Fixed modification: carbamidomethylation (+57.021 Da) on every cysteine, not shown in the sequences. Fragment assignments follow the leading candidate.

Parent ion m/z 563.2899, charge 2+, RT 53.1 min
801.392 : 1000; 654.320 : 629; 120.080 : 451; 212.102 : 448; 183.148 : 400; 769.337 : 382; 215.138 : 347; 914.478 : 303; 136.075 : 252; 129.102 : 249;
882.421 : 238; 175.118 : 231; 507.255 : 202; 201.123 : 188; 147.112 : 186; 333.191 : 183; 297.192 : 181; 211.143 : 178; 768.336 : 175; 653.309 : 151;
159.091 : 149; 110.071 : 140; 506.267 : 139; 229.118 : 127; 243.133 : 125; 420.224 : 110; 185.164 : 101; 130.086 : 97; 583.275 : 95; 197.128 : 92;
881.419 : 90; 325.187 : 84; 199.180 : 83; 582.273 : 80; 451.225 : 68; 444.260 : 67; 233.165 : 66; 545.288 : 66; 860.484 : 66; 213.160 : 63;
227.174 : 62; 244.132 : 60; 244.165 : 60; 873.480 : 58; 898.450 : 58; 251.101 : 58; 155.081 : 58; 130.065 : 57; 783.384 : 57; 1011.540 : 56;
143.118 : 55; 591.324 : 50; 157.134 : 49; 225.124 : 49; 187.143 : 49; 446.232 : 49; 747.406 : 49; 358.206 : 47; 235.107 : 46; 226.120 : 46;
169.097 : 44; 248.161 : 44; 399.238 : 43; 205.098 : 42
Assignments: 147.112 y1 | 333.191 y2 | 420.224 y3 | 507.255 y4 | 654.320 y5 | 801.392 y6 | 914.478 y7 | 506.267 y8^2+ | 212.102 b3 | 325.187 b4 | 129.102 y1-H2O | 130.086 y1-NH3 | 783.384 y6-H2O | 297.192 a4 | 155.081 internal-GP | 183.148 internal-PL-CO | 211.143 internal-PL | 235.107 internal-FS | 120.080 imm(F) | 159.091 imm(W)
Top hit: GGPLFFSSWK
Certainty: 99%
PTMs: none; Explained intensity: 54%; Order not shown by the fragments: none

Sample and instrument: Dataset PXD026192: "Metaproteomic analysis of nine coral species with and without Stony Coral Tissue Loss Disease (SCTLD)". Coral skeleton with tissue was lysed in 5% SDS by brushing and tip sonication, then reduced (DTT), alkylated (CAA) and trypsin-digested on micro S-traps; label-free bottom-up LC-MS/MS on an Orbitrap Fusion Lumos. Cleaved with trypsin. MS used: Orbitrap Fusion Lumos.